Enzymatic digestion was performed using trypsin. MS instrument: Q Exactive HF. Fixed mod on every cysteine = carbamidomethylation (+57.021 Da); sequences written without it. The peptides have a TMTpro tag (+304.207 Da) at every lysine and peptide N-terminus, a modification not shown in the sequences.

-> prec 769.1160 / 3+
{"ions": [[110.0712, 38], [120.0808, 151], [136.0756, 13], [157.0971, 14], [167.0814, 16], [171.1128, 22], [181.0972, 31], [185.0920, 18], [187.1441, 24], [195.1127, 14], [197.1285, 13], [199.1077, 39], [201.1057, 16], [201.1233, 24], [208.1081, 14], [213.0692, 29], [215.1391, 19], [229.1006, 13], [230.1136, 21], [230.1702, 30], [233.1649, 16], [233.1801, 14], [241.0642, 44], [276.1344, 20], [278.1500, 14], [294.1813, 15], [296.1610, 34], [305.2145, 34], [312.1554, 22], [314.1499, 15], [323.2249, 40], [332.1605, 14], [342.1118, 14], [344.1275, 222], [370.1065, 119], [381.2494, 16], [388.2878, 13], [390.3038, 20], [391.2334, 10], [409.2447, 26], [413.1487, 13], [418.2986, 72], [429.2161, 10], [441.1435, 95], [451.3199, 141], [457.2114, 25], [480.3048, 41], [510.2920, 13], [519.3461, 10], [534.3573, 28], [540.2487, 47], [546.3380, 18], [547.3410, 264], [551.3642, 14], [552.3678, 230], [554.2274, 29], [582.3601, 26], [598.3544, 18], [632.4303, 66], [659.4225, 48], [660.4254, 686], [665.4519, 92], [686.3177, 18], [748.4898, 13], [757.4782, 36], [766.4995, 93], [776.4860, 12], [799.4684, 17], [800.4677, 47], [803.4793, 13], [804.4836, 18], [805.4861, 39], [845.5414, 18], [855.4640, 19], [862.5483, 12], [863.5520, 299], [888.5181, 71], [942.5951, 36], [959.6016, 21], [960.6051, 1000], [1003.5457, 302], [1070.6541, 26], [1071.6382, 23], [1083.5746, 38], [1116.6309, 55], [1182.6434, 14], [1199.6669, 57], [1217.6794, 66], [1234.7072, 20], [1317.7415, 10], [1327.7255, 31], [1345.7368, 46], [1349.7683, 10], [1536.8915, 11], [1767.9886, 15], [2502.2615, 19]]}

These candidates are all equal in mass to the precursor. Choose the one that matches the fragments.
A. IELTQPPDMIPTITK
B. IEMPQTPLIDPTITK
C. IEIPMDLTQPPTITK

Answer: C, IEIPMDLTQPPTITK. Per candidate, the matched b and y ions number 8 for A, 8 for B and 15 for C.

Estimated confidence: confident, 99%
Labelled peaks: 451.3199 is y1, 552.3678 is y2, 665.4519 is y3, 766.4995 is y4, 863.5520 is y5, 960.6051 is y6, 418.2986 is b1, 547.3410 is b2, 660.4254 is b3, 757.4782 is b4, 888.5181 is b5, 1003.5457 is b6, 1116.6309 is b7, 1217.6794 is b8, 1345.7368 is b9, 534.3573 is y2-18, 748.4898 is y4-18, 845.5414 is y5-18, 942.5951 is y6-18, 1070.6541 is y7-18, 1071.6382 is y7-17, 1199.6669 is b8-18, 1327.7255 is b9-18, 390.3038 is a1, 519.3461 is a2, 632.4303 is a3, 1317.7415 is a9, 171.1128 is int PT-28, 181.0972 is int PT-18, 187.1441 is int LT-28, 195.1127 is int PP, 197.1285 is int LT-18, 199.1077 is int PT, 201.1057 is int PM-28, 215.1391 is int LT, 229.1006 is int PM, 230.1136 is int TQ, 278.1500 is int PPT-18, 296.1610 is int PPT, 344.1275 is int PMD, 409.2447 is int PPTI, 457.2114 is int IPMD, 510.2920 is int PPTIT, 686.3177 is int PMDLTQ, 305.2145 is cleaved tag